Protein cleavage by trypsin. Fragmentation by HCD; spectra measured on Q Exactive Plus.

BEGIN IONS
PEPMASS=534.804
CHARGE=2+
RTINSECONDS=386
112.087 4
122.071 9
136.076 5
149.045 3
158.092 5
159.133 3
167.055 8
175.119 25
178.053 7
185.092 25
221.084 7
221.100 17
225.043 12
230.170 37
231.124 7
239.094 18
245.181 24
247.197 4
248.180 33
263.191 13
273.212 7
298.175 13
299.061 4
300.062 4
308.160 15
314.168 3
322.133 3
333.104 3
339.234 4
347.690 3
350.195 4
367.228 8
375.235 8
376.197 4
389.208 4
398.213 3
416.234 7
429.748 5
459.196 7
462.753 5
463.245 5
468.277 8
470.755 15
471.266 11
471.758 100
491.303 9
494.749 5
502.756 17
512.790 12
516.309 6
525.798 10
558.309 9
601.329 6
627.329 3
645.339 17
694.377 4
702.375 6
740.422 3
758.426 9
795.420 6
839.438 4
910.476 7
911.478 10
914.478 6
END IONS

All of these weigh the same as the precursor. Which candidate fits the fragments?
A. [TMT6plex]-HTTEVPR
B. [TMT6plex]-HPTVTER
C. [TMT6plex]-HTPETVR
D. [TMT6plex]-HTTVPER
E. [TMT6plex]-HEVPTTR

Pick C, [TMT6plex]-HTPETVR. Matched ions (b and y): 5 for A, 3 for B, 10 for C, 5 for D and 3 for E.

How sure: 95%
Ion assignments:
ion	m/z
tag ion	230.170
y_1+	175.119
parent-H2O++	525.798
b_1+	367.228
b_2+	468.277
y_3+	375.235
y_6+	702.375
y_5+	601.329
b_5+	795.420
y_1-NH3+	158.092
a_1+	339.234
b_5-H2O++	389.208
imm(R-NH3)	112.087
b_4+	694.377
b_4++	347.690
b_5++	398.213